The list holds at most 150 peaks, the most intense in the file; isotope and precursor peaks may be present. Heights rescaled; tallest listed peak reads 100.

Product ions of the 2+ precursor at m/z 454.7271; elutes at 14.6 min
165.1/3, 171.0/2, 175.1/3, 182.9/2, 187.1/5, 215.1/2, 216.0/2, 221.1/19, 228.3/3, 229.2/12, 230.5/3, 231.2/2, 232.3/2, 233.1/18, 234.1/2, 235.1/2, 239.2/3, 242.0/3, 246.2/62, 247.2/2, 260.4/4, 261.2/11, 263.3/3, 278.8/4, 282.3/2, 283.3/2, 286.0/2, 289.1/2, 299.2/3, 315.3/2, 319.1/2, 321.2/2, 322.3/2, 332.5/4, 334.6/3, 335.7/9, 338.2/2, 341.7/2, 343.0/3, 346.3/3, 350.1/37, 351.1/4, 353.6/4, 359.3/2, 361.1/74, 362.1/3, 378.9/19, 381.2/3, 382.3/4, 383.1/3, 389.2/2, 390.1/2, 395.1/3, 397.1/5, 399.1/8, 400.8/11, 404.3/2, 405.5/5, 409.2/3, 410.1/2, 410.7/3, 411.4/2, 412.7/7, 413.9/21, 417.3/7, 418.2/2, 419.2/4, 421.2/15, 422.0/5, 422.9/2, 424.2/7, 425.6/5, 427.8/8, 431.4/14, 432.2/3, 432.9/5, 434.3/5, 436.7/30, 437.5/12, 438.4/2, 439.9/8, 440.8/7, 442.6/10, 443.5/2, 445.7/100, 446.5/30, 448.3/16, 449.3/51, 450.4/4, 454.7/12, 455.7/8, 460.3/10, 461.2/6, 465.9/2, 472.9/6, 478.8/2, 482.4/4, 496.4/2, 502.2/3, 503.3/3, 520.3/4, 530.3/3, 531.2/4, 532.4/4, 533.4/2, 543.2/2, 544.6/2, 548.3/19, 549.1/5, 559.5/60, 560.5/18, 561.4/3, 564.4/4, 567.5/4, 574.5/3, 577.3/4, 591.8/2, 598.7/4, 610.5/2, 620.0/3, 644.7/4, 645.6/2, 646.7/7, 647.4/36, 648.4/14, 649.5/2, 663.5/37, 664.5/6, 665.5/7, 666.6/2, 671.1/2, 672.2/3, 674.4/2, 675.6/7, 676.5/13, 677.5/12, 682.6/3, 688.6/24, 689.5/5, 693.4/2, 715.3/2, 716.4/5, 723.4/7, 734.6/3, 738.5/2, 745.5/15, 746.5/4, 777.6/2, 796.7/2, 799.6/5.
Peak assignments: 175.1: y1, 221.1: b2, 229.2: y2-NH3, 246.2: y2, 350.1: b3, 351.1: b3 M+1, 361.1: y3, 362.1: y3 M+1, 445.7: precursor-H2O(2+), 449.3: b4, 450.4: b4 M+1, 460.3: y4, 548.3: b5, 549.1: b5 M+1, 559.5: y5, 560.5: y5 M+1, 663.5: b6, 664.5: b6 M+1, 688.6: y6, 689.5: y6 M+1, 745.5: y7, 746.5: y7 M+1
Top hit: YGEVVDAR
Estimated probability: 99%
Mass error: -0.3 ppm | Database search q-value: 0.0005

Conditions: Conditions of this sample: organism: Glycine max (soybean). Peptides were generated by digestion with trypsin. Which instrument? LTQ Orbitrap. Fragment m/z values are accurate only to about 0.5.